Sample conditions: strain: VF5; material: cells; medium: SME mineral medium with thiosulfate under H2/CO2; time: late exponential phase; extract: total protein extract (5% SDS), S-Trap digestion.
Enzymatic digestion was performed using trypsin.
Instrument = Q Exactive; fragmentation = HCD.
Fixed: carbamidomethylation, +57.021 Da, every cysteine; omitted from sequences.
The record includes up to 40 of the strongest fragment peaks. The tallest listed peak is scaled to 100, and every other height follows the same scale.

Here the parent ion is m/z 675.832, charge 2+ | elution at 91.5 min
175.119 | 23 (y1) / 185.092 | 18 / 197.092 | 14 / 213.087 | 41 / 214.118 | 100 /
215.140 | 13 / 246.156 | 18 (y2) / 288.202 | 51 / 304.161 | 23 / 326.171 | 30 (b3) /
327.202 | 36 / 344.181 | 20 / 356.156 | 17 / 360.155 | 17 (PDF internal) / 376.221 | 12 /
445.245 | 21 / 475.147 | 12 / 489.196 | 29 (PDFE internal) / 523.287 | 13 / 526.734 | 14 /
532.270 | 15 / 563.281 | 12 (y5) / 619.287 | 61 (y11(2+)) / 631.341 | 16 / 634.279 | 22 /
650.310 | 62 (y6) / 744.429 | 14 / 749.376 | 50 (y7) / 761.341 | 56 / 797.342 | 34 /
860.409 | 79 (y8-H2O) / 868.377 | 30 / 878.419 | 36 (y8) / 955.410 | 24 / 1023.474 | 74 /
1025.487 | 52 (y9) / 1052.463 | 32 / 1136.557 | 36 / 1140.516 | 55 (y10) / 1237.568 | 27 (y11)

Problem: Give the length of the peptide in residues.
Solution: It contains 12 residues.

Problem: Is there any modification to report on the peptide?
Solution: None to report.

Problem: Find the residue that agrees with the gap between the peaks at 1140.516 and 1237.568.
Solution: The gap comes to 97.052. The residue that fits is proline (P), residue mass 97.053.

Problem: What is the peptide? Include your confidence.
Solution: IPDFEVSTSEAR, 99%

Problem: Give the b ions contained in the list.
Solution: b3.

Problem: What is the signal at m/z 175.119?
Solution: What appears at m/z 175.119 is y1, namely the last residue (R), charge 1+.